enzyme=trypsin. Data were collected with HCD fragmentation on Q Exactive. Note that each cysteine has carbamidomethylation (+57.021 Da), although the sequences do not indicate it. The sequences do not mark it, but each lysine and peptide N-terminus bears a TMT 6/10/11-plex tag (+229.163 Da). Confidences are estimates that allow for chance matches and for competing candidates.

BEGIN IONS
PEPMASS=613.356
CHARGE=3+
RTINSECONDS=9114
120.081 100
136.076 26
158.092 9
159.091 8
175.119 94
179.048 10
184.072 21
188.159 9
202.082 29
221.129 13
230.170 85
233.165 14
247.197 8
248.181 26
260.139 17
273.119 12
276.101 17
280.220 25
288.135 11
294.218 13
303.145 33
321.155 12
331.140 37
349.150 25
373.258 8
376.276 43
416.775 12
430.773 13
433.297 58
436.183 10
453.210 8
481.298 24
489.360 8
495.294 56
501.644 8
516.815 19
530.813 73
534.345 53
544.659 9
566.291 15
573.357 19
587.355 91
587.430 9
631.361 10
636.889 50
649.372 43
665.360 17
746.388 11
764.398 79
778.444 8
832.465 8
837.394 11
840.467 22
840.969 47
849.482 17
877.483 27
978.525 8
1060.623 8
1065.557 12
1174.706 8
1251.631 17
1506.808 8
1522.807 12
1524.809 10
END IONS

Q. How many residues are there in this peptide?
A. Number of residues: 11.

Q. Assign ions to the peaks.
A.
- y1, 175.12
- b6++, 587.36
- whole tag, 230.17
- b5++, 530.81
- b4++, 495.29
- b7++, 636.89
- imm(Y), 136.08
- y5, 665.36
- y7, 849.48
- y10, 1251.63
- y4, 566.29
- b3++, 430.77
- b1++, 294.22
- y2-NH3, 273.12
- y9, 1065.56
- y3-NH3, 436.18
- b1, 587.43
- y1-NH3, 158.09
- y8, 978.53
- imm(W), 159.09
- y3, 453.21
- b5, 1060.62
- y6, 778.44

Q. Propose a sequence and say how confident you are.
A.
  KWSEALVLYDR, 99%